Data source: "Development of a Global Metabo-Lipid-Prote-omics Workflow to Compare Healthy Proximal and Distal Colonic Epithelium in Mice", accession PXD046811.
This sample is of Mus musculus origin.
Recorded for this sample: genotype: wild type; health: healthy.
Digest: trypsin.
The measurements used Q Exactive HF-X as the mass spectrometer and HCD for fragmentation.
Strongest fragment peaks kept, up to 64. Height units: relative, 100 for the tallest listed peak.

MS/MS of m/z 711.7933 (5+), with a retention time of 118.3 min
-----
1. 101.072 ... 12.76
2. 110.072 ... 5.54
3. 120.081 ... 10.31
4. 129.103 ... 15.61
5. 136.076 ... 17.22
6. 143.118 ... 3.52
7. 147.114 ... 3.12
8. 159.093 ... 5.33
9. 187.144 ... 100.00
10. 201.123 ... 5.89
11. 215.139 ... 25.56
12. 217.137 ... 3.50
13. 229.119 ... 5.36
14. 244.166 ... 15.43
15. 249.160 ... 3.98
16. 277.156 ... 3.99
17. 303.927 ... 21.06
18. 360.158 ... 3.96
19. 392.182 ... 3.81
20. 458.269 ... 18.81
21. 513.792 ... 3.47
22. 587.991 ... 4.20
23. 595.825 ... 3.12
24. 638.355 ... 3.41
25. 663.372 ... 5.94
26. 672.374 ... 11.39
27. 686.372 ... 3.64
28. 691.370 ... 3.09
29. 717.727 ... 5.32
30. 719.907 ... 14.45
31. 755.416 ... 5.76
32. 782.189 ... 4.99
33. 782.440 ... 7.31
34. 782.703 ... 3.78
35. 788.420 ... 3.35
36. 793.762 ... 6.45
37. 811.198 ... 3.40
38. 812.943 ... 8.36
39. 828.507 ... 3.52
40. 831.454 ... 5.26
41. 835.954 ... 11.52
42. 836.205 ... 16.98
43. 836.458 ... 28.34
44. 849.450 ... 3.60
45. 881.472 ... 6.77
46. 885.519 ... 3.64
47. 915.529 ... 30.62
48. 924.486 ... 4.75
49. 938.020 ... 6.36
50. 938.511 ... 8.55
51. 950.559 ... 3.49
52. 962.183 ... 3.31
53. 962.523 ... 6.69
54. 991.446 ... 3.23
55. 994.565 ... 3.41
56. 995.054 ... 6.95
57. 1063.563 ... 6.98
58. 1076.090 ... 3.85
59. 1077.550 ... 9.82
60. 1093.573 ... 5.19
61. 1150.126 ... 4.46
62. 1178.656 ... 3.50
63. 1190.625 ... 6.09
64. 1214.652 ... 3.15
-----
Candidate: TLTDLKLDYLDLYLIHWPQGLQPGKELFPK - fairly confident
Mods: none
Molecular formula: C170H260N38O45
Monoisotopic mass: 3553.9225 Da
Precursor mass error: +2.1 ppm
Observed mass: 3553.930 Da
Order not shown by the fragments: T1-L2, T3-Y9, P18-Q22, P23-F28
Fragment annotation: 101.072 is immonium Q, 110.072 is immonium H, 120.081 is immonium F, 129.103 is y1-H2O, 136.076 is immonium Y, 147.114 is y1, 159.093 is immonium W, 187.144 is a2, 201.123 is DL-CO internal, 215.139 is b2, 229.119 is DL internal, 244.166 is y2, 249.160 is YL-CO internal, 277.156 is YL internal, 392.182 is LDY internal, 458.269 is y8++, 513.792 is y9-NH3++, 587.991 is y15+++, 663.372 is y17+++, 672.374 is PGKELF internal, 717.727 is y18+++, 719.907 is y13++, 755.416 is y19+++, 793.762 is y20+++, 812.943 is y14++, 831.454 is y21+++, 881.472 is y15++, 915.529 is y8, 938.020 is y16++, 994.565 is y17++, 1063.563 is b9, 1076.090 is y18++